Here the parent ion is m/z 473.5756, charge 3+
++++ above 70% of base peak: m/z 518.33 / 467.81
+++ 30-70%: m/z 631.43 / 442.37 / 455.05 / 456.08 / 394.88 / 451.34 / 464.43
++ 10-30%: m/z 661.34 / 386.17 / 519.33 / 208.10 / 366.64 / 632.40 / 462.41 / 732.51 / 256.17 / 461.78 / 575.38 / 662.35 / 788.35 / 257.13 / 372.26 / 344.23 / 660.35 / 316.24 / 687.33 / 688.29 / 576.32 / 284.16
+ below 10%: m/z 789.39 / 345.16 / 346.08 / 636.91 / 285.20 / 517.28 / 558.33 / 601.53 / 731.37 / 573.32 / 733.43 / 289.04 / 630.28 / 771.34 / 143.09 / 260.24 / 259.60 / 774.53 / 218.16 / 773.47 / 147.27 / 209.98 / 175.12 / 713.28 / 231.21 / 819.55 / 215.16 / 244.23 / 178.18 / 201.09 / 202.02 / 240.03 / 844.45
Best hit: KEE(+57.02)NETISNVAK
ID confidence: tentative, 40%
Could also be: KE(+57.02)ENETISNVAK, doubtful, 15%; (+57.02)-KEENETISNVAK, doubtful, 5%; K(+57.02)EENETISNVAK, doubtful, 5%; something unlisted, doubtful, 35%
The peaks do not settle the modification site.
Neutral mass: 1417.705 Da
Fragment ions, assuming the first: 518.33 y5 | 467.81 parent-H2O^3+ | 631.43 y6 | 442.37 b7-H2O^2+ | 394.88 b6^2+ | 451.34 b7^2+ | 519.33 y5 13C | 366.64 y7^2+ | 632.40 y6 13C | 732.51 y7 | 788.35 b6 | 344.23 b5^2+ | 316.24 y6^2+ | 687.33 b5 | 789.39 b6 13C | 636.91 b11^2+ or y11-H2O^2+ | 558.33 b4 | 601.53 b10^2+ | 733.43 y7 13C | 218.16 y2 | 147.27 y1

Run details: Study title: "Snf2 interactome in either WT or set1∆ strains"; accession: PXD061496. Origin (species): Saccharomyces cerevisiae. Conditions of this sample: material: Snf2-GFP affinity purification; extract: GFP nanobody pull-down, in-gel trypsin digest. Digestion was done with trypsin. Data were collected on Orbitrap Fusion. Expect fragment mass errors of up to 0.5 m/z.